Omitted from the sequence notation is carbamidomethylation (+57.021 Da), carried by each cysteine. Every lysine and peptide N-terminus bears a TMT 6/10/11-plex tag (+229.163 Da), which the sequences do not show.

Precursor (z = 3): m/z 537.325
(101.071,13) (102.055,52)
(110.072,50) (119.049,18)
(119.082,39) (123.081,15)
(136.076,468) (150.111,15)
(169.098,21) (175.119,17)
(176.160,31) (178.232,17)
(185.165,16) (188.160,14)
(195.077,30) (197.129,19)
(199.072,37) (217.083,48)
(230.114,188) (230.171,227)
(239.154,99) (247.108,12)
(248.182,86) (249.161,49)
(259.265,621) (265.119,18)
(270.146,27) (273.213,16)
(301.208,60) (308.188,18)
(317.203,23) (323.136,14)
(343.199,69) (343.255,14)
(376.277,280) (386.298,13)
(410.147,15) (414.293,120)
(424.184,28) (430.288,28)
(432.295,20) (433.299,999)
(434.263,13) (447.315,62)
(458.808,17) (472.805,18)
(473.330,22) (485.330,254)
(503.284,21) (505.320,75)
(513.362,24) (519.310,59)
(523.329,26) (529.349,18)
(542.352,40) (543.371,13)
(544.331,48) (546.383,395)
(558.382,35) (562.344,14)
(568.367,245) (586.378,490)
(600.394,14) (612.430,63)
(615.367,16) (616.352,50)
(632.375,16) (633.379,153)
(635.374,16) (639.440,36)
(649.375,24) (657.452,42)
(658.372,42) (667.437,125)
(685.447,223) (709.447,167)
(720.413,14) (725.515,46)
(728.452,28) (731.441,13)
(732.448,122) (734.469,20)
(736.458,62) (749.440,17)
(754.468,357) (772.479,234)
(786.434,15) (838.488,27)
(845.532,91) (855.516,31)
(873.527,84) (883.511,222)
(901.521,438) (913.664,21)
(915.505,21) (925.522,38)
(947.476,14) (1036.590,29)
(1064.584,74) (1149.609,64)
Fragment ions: 376.277 -> y_1 +K, 433.299 -> y_2 +G, 546.383 -> y_3 +L, 709.447 -> y_4 +Y, 838.488 -> y_5 +E, 925.522 -> y_6 +S, 301.208 -> b_1 +A, 414.293 -> b_2 +L, 485.330 -> b_3 +A, 586.378 -> b_4 +T, 685.447 -> b_5 +V, 772.479 -> b_6 +S, 901.521 -> b_7 +E, 1064.584 -> b_8 +Y, 568.367 -> b_4-H2O, 667.437 -> b_5-H2O, 754.468 -> b_6-H2O, 883.511 -> b_7-H2O, 273.213 -> a_1, 386.298 -> a_2, 558.382 -> a_4, 657.452 -> a_5, 873.527 -> a_7, 1036.590 -> a_8, 199.072 -> int SE-H2O, 217.083 -> int SE, 102.055 -> immonium E, 136.076 -> immonium Y, 230.171 -> whole tag
Potential peptides:
1. ALATVSEYLGK: secure
PTMs: only the fixed ones
Molecular formula: C68[13C]8H126N14[15N]2O21
Theoretical neutral mass: 1608.9493 Da
Intensity explained: 65%
Cleavages seen: 10 of 10
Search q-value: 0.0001
Source protein: 1-pyrroline-5-carboxylate dehydrogenase 2 (putC, P94391)
Residues: 25-35
Taxon: Bacillus subtilis
Observed mass: 1608.953 Da

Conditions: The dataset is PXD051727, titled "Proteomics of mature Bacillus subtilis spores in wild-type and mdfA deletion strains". The sample material stems from Bacillus subtilis PY79. Experimental condition: strain: PY79; material: mature spores; extract: high pH reversed-phase peptide fraction; fraction: 6. Proteolysis: trypsin. Mass spectrometer: Orbitrap Fusion.